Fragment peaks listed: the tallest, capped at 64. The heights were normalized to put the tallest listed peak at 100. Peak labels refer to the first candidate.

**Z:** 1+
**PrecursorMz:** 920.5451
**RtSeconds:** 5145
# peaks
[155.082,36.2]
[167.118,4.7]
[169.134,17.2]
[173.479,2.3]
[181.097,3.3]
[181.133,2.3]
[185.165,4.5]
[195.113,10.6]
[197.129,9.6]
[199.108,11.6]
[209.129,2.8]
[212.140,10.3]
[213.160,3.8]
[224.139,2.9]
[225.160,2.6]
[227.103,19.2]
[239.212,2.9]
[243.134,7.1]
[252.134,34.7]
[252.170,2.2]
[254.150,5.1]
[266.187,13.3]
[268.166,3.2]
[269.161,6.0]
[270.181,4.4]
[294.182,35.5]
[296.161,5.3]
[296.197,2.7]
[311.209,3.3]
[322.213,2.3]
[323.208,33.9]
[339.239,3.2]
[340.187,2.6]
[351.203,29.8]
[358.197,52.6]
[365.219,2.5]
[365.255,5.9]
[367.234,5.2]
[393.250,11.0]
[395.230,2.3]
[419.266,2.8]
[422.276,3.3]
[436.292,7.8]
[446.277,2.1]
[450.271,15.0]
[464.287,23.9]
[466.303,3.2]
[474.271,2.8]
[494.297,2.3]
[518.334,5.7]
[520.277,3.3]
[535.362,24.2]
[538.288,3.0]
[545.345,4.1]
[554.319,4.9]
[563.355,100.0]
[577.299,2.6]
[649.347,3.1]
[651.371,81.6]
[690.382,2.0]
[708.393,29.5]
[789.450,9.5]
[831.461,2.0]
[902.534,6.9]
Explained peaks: 358.20 = y3, 554.32 = y5, 651.37 = y6, 708.39 = y7, 213.16 = b2, 270.18 = b3, 367.23 = b4, 464.29 = b5, 563.36 = b6, 789.45 = b8, 243.13 = y2-H2O, 340.19 = y3-H2O, 690.38 = y7-H2O, 446.28 = b5-H2O, 545.35 = b6-H2O, 185.17 = a2, 339.24 = a4, 436.29 = a5, 535.36 = a6, 902.53 = p-H2O, 155.08 = internal-GP, 167.12 = internal-PP-CO, 169.13 = internal-PV-CO, 195.11 = internal-PP, 197.13 = internal-PV, 199.11 = internal-PE-CO, 227.10 = internal-PE, 252.13 = internal-GPP, 268.17 = internal-LGP, 294.18 = internal-PPV, 351.20 = internal-GPPV, 365.22 = internal-LGPP, 520.28 = internal-PPVPE
Match: VLGPPVPEI
ID confidence: 0.99
Modifications: none; Formula: C44H73N9O12; Monoisotopic mass: 919.5379 Da; Precursor mass error: -0.0 ppm; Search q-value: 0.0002; Protein match: Histone deacetylase complex subunit SAP130 (SAP130, Q9H0E3); Residues: 774-782; Measured neutral mass: 919.538 Da

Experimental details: Organism of origin: Homo sapiens. Sample conditions: run type: fraction series; strain: SK-N-MC expressing HLA-A*02:01; material: cells; health: Ewing sarcoma; treatment: untreated; extract: HLA class I peptides (bb7.2 immunoprecipitation); fraction: 4. The analysis was done without digesting the sample with a protease. For these measurements the instrument was Orbitrap Fusion.